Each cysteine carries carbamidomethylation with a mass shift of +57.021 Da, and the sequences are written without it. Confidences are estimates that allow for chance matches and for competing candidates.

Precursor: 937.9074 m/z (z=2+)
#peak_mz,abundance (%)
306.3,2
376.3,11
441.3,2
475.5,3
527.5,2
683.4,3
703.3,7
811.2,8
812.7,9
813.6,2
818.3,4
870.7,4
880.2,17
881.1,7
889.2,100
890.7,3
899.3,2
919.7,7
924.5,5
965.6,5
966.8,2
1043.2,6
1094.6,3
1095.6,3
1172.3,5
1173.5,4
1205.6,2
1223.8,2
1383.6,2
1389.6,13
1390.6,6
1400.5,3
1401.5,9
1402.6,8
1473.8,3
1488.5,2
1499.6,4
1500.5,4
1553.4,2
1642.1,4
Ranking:
1. GVDDVS[Phospho]QEFDDLVAASK, probability 0.99
Modifications: phosphorylation on S6
Precursor error: +1.1 ppm
Intensity explained: 71%
Backbone bonds with an ion: 8 of 16
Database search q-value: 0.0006
Protein match: Sugar transport protein 1 (STP1, P23586)
Position in protein: 247-263
Fragment assignments:
m/z 889.2: prec-H3PO4++
m/z 1389.6: y_12
m/z 376.3: y_4
m/z 1401.5: b_13-H3PO4
m/z 1402.6: b_13-H3PO4 isotope
m/z 811.2: y_15-H3PO4++
m/z 703.3: y_7
m/z 965.6: y_9
m/z 1172.3: b_10
m/z 1500.5: b_13 isotope
m/z 1499.6: b_13
m/z 818.3: y_8
m/z 1173.5: b_10 isotope
m/z 475.5: y_5
m/z 1400.5: b_12
m/z 1094.6: y_10
m/z 683.4: b_7-H3PO4
m/z 1095.6: y_10 isotope
m/z 1488.5: y_13
m/z 966.8: y_9 isotope
m/z 1205.6: y_11-NH3
m/z 1383.6: b_12-NH3

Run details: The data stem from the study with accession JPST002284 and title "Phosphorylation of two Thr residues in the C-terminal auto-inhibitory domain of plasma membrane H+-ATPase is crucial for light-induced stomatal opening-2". The analysed material came from Arabidopsis thaliana. Recorded for this sample: material: guard cell protoplasts; extract: phosphopeptide enrichment (HAMMOC titania). Protein cleavage by trypsin. MS used: LTQ Orbitrap. Low-resolution MS/MS; allow 0.5 m/z on fragment masses.